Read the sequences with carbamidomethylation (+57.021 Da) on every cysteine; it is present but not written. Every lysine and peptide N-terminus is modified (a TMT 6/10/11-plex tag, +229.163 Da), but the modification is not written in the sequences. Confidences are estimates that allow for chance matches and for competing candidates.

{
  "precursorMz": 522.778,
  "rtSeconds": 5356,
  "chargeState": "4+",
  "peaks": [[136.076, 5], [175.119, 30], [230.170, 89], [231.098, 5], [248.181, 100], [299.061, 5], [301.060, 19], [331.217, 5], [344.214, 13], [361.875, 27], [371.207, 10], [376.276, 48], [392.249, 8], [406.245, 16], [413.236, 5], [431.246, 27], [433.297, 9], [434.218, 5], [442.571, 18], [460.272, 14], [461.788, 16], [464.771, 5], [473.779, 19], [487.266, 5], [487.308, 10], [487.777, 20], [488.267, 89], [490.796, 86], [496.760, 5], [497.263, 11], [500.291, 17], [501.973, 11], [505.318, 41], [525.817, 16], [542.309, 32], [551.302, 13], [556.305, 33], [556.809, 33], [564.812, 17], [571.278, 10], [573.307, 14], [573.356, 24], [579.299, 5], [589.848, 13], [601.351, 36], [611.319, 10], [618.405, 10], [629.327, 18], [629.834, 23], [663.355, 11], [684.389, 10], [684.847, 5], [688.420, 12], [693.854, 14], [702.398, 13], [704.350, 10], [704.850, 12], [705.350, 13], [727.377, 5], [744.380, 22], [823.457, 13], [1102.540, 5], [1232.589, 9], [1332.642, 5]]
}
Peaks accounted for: 175.119 -> y1, 230.170 -> whole tag, 344.214 -> b1, 413.236 -> b2-H2O, 431.246 -> b2, 434.218 -> y3, 460.272 -> a3, 464.771 -> y5^2, 488.267 -> b3, 500.291 -> y6^2, 564.812 -> y7^2, 571.278 -> y4, 573.356 -> a4, 601.351 -> b4, 629.327 -> y8^2, 629.834 -> y8^2 13C, 684.389 -> b5-H2O, 684.847 -> y9-H2O^2, 693.854 -> y9^2, 702.398 -> b5, 744.380 -> y10^2
First choice: NSGLTEEEAKHCVR (0.99)
Molecular formula: C81[13C]8H148N24[15N]2O29S; Monoisotopic mass: 2087.0835 Da; Explained intensity: 39%; Protein: Complement component C6 (C6, P13671); Species: Homo sapiens; Residues the ladder does not order: C12-V13

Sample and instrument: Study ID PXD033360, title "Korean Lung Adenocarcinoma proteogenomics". organism=Homo sapiens. Digestion enzyme: trypsin. Recorded with HCD fragmentation (instrument: Q Exactive).